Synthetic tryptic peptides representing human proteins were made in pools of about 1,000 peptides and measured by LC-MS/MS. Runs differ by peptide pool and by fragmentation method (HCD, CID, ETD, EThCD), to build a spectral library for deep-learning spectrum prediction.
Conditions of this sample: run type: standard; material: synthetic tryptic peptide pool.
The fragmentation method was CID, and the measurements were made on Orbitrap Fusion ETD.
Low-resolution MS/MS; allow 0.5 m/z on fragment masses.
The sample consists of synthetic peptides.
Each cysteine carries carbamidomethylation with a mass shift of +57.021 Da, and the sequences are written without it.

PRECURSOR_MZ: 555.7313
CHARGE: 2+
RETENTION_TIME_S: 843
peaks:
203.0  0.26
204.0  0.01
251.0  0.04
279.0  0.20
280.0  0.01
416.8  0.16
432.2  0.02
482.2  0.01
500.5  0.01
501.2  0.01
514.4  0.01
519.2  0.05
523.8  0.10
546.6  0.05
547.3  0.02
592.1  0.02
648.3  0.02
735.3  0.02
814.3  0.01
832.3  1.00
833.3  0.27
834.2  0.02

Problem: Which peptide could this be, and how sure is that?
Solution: M[Oxidation]MPSESGAER 0.85; alternatively MM[Oxidation]PSESGAER 0.15
The doubt is over which residue is modified.

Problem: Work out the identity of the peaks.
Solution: {"y8": 832.3, "y8 M+1": 833.3, "b2": 279.0, "y8(2+)": 416.8, "y5": 519.2, "prec-18(2+)": 546.6, "a2": 251.0, "y7": 735.3, "y4": 432.2, "y8-18": 814.3, "y5-18": 501.2}

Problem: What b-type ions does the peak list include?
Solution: b2.

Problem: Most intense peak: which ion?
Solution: The peak at m/z 832.3 belongs to y8, i.e. the last 8 residues (PSESGAER), charge 1+.

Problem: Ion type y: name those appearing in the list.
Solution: y4, y5, y7 and y8.